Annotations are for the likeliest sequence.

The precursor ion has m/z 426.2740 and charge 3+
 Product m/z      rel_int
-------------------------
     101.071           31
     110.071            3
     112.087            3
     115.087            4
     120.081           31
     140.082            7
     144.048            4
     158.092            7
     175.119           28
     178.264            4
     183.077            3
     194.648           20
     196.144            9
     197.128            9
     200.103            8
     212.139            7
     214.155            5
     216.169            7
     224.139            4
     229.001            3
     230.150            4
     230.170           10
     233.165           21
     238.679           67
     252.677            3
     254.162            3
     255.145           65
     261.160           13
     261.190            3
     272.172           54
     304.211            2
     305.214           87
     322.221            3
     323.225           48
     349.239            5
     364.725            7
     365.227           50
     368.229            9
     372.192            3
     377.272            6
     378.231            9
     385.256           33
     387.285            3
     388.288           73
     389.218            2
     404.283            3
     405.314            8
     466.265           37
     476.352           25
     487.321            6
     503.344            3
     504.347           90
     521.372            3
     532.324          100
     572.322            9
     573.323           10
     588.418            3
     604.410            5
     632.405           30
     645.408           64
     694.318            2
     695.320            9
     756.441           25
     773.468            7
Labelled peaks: 532.324 y4; 504.347 b2; 305.214 intact tag; 255.145 y2-NH3; 645.408 y5; 272.172 y2; 385.256 y3; 101.071 imm(Q); 120.081 imm(F); 632.405 b3; 175.119 y1; 756.441 y6-NH3; 476.352 a2; 233.165 LF-CO internal; 261.160 LF internal; 368.229 y3-NH3; 200.103 AQ internal; 405.314 a1; 773.468 y6; 158.092 y1-NH3; 487.321 b2-NH3; 604.410 a3; 112.087 imm(R-NH3); 254.162 y2-H2O; 252.677 b2 2+; 389.218 QLF internal
Peptide candidates: {"K(+304.21)AQLFLPR": "highly likely, 90%", "(+304.21)-KAQLFLPR": "less likely, 5%"}
Positional isomers that this scan does not fully resolve.
Chemical formula: C54[13C]7H102N14[15N]2O13 | Calculated monoisotopic mass: 1275.7988 Da | Matched intensity: 62% | Protein match: Ecto-ADP-ribosyltransferase 3 (Art3, Q8R2G4) | Residues: 81-88 | Organism: Mus musculus | Precursor neutral mass: 1275.800 Da

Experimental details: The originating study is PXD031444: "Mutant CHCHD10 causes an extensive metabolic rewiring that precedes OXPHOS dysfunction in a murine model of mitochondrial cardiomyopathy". Derived from Mus musculus. Sample details: material: heart. Digestion protease: trypsin. Mass spectrometer: Orbitrap Fusion Lumos. Fragmentation method: HCD.